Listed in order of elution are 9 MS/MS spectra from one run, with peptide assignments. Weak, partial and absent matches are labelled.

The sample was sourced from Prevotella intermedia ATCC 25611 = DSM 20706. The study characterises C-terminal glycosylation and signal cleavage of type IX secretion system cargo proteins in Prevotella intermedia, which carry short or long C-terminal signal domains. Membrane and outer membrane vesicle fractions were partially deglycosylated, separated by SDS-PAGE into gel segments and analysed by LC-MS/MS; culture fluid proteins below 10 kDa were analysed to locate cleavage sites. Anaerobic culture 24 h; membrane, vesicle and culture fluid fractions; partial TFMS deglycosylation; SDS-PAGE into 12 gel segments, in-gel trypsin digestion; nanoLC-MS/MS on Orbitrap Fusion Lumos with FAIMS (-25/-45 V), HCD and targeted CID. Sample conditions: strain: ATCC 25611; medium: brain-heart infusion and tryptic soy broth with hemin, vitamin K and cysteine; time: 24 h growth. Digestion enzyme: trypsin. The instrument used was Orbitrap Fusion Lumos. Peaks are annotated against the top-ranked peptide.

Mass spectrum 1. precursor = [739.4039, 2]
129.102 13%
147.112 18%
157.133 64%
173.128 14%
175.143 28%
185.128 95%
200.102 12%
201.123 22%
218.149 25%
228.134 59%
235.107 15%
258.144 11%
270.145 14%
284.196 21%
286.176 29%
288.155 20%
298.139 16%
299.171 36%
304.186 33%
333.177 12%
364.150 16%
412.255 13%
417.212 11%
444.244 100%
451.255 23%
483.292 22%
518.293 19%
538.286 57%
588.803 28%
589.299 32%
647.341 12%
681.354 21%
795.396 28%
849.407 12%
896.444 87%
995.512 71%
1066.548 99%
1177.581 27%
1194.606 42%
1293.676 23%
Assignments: y1 +K (147.112); y2 +A (218.149); y3 +D (333.177); y4 +K(+57.02) (518.293); y5 +Y (681.354); y6 +N (795.396); y7 +T (896.444); y8 +V (995.512); y9 +A (1066.548); y10 +Q (1194.606); y11 +V (1293.676); y11^2+ (647.341); b2 +AI (185.128); b3 +V (284.196); b4 +Q (412.255); b5 +A (483.292); y1-18 (129.102); y2-17 (201.123); y10-17 (1177.581); y10-18^2+ (588.803); y10-17^2+ (589.299); a2 (157.133); int(QA) (200.102); int(VQ) (228.134); int(VQA) (299.171)
Call: AIVQAVTNYK(+57.02)DAK
P(correct): 0.75

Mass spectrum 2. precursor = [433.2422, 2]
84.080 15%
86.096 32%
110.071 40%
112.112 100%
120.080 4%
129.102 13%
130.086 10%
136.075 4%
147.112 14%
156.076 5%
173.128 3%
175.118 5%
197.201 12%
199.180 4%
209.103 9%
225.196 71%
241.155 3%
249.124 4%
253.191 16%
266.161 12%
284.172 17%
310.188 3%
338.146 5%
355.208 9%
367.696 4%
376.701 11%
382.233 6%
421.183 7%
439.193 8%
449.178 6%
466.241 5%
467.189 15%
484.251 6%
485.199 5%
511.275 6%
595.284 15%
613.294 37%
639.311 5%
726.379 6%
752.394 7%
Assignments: y1 +K (147.112); y2 +H (284.172); y3 +A (355.208); y4 +E (484.251); y5 +E (613.294); y6 +L (726.379); b2 +(+26.02)-IL (253.191); b3 +E (382.233); b4 +E (511.275); y1-18 (129.102); y1-17 (130.086); y2-18 (266.161); y4-18 (466.241); y5-18 (595.284); a1 (112.112); a2 (225.196); int(AH) (209.103); int(EAH) (338.146); int(EEAH) (467.189); immonium K-17 (84.080); immonium L/I (86.096); immonium H (110.071)
Call: (+26.02)-ILEEAHK
P(correct): 0.70

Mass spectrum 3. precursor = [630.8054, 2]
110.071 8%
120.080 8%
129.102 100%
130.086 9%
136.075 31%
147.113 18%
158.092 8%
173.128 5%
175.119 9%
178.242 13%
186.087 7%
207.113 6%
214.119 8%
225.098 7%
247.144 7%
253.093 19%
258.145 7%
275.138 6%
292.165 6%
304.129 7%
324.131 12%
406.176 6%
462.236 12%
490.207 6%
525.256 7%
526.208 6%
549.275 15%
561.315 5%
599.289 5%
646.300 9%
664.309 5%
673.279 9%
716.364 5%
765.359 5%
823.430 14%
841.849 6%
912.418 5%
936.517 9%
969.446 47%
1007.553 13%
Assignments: y1 +K (147.113); y3 +WE (462.236); y4 +W(+15.99) (664.309); y5 +T (765.359); y6 +F (912.418); y7 +G (969.446); y8^2+ +K (549.275); b2 +YK (292.165); y1-18 (129.102); y1-17 (130.086); y2-18 (258.145); y4-18 (646.300); b2-17 (275.138); int(TW(+15.99)W) (490.207); immonium F (120.080); immonium Y (136.075)
Call: YKGFTW(+15.99)WEK
P(correct): 0.70

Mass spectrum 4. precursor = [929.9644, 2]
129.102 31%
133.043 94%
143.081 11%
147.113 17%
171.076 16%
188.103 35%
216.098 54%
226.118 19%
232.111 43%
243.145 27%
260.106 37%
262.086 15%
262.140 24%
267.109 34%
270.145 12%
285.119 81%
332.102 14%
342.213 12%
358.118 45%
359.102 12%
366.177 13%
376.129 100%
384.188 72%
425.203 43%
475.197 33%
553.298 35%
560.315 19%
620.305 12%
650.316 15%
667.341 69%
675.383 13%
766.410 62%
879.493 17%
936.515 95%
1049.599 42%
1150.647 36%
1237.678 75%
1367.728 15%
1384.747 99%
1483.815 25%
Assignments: none made
Call: no peptide assigned

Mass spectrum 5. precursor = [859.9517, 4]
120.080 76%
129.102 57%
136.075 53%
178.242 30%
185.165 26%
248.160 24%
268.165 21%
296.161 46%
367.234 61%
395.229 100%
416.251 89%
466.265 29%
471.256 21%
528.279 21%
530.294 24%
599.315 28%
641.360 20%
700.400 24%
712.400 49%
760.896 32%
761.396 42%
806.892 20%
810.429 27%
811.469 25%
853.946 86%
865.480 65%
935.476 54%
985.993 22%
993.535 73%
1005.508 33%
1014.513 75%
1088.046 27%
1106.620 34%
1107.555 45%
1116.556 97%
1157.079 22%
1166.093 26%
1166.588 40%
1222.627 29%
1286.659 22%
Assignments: y2 +TK (248.160); y4 +PA (416.251); y5 +N (530.294); y7 +GI (700.400); y14^2+ (760.896); y15^2+ +V (810.429); y16^2+ +S (853.946); y17^2+ +Y (935.476); y18^2+ +T (985.993); y19^2+ +G (1014.513); y20^2+ +F (1088.046); y21^2+ +G (1116.556); y22^2+ +V (1166.093); y23^2+ +L (1222.627); y24^2+ +Q (1286.659); b3 +(-18.01)-EAL (296.161); b4 +V (395.229); b5 +A (466.265); b9 (865.480); b10 +Q (993.535); b11 +L (1106.620); y1-18 (129.102); y19-18^2+ (1005.508); y21-18^2+ (1107.555); y22-18^2+ (1157.079); a3 (268.165); a4 (367.234); int(DKVQ) (471.256); immonium F (120.080); immonium Y (136.075); y14^2+ 13C (761.396); y22^2+ 13C (1166.588)
Call: (-18.01)-EALVAGDKVQLVGFGTYSVTERPAHEGINPATK
P(correct): 0.70

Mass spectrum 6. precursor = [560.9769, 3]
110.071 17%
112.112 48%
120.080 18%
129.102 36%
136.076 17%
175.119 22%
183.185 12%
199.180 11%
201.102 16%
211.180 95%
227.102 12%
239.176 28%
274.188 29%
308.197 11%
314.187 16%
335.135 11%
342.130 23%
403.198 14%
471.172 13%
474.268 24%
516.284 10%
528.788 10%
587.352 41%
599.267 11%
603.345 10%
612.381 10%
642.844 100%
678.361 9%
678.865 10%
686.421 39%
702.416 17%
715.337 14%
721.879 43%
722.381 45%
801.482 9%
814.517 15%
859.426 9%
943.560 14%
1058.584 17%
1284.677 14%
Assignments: y1 +R (175.119); y2 +V (274.188); y4 +AE (474.268); y5 +I (587.352); y6 +V (686.421); y7 +K (814.517); y8 +E (943.560); y9 +D (1058.584); y11 +PE (1284.677); y11^2+ (642.844); y12^2+ +A (678.361); y13^2+ +S (721.879); b2 +(+26.02)-VL (239.176); b3-18 (308.197); a2 (211.180); int(PE) (227.102); int(PED) (342.130); int(PEDE) (471.172); int(PEDEK) (599.267); y12^2+ 13C (678.865); y13^2+ 13C (722.381)
Call: (+26.02)-VLSAPEDEKVIAEVR
P(correct): 0.80

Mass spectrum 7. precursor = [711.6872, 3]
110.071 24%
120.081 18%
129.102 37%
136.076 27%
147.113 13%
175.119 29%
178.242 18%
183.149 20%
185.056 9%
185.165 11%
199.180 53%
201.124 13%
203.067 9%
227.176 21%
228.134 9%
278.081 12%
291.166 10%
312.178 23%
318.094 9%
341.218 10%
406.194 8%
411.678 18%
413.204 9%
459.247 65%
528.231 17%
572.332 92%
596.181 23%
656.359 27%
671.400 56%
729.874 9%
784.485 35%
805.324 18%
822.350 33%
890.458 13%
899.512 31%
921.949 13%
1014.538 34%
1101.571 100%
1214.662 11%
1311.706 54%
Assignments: y1 +R (175.119); y2 +H (312.178); y3 +F (459.247); y4 +I (572.332); y5 +V (671.400); y6 +L (784.485); y7 +D (899.512); y8 +D (1014.538); y9 +S (1101.571); y10 +L (1214.662); y11 +P (1311.706); y11^2+ (656.359); y12^2+ +M(+15.99) (729.874); b2 +LL (227.176); b3 +N (341.218); b7 (822.350); b7-17 (805.324); a2 (199.180); int(SD-18) (185.056); int(LS) (201.124); int(SD) (203.067); int(LN) (228.134); int(NM(+31.99)) (278.081); int(SDD) (318.094); int(PLSD) (413.204); int(PLSDD) (528.231); immonium H (110.071); immonium F (120.081)
Call: LLNM(+31.99)GNM(+15.99)PLSDDLVIFHR
P(correct): 0.85
Calculated mass: 2132.0394 Da; Taxon: Prevotella intermedia

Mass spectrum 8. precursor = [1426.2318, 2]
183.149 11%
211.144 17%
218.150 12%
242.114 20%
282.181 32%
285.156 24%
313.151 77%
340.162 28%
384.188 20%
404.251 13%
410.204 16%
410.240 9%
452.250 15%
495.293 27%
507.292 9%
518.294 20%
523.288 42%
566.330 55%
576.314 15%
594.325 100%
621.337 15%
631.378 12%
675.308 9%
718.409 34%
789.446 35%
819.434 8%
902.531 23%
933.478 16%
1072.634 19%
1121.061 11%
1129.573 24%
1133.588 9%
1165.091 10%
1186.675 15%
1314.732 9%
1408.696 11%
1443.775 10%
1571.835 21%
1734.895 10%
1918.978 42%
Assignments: y2 +AK (218.150); y4 +SV (404.251); y5 +N (518.294); y6 +L (631.378); y7 +S (718.409); y8 +A (789.446); y9 +L (902.531); y11 +GL (1072.634); y12 +N (1186.675); y13 +Q (1314.732); y14 +E (1443.775); y16 +GA (1571.835); y17 +Y (1734.895); y19 +PS (1918.978); y23^2+ (1129.573); y24^2+ +A (1165.091); b3 +PSG (242.114); b4 +A (313.151); b5 +P (410.204); b6 +L (523.288); b7 +A (594.325); b10 +PGA (819.434); b11 +N (933.478); b16 (1408.696); y23-17^2+ (1121.061); b7-18 (576.314); a4 (285.156); a6 (495.293); a7 (566.330); int(PL-28) (183.149); int(PL) (211.144); int(APL) (282.181); int(PGAN) (340.162); int(PLAPGA) (507.292)
Call: PSGAPLAPGANPSYGAEQNGLLASLNSVAK
P(correct): 0.99
Calculated mass: 2850.4512 Da

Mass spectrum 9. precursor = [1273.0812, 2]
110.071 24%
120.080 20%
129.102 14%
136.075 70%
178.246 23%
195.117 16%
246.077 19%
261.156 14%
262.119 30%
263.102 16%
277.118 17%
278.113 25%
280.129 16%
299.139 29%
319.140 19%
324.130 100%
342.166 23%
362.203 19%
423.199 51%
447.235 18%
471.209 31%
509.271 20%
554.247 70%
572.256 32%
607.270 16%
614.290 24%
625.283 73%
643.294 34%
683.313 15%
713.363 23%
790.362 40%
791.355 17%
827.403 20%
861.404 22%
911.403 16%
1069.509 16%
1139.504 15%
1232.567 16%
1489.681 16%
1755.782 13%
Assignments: y2 +NK (261.156); y3 +T (362.203); y4 +F (509.271); y6 +GF (713.363); y7 +N (827.403); y10 +GGQ (1069.509); y11 +Y (1232.567); b3 +(+26.02)-LSD (342.166); b4 +E (471.209); b5 +T (572.256); b6 +A (643.294); b7 +F (790.362); b8 +A (861.404); y1-18 (129.102); b5-18 (554.247); b6-18 (625.283); int(YGG) (278.113); int(NGF) (319.140); immonium F (120.080); immonium Y (136.075)
Call: (+26.02)-LSDETAFAFSAFYGGQNGFFTNK
P(correct): 0.90
Calculated mass: 2544.1598 Da